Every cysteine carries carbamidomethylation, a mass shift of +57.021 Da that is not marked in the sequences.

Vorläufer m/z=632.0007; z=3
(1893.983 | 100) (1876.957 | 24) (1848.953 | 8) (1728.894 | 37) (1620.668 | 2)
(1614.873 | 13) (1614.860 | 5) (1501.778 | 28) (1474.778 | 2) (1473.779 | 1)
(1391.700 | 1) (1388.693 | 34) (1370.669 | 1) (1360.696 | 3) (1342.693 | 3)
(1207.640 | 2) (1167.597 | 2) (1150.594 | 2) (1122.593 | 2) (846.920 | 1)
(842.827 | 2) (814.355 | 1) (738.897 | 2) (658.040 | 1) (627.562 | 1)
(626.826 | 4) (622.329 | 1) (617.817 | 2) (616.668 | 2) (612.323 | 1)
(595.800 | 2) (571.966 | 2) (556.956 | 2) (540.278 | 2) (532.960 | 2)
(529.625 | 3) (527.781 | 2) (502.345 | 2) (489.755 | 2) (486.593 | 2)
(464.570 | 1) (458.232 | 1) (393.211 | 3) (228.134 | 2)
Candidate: RRPVMSNHTATHILNF - near certain
Calculated mass: 1892.9792 Da
Explained intensity: 70%
Backbone bonds with an ion: 8 of 15
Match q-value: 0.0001
Organism: Mus musculus
Measured neutral mass: 1892.980 Da
Matched peaks:
393.211 → y3
1167.597 → y10
489.755 → b8^2
540.278 → b9^2
1150.594 → b10
1388.693 → b12
1501.778 → b13
1614.860 → b14
1728.894 → b15
1122.593 → a10
1360.696 → a12
1473.779 → a13
1893.983 → precursor

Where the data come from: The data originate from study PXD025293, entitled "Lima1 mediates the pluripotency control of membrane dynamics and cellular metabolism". The sample analysed here came from Mus musculus. Experimental condition: treatment: proximity-dependent biotinylation of Lima1 interactors; extract: anti-biotin antibody enrichment of biotinylated peptides. The proteins were cleaved with trypsin. MS/MS acquired on timsTOF Pro. Fragment peaks have been charge-reduced to 1+ wherever their charge could be determined.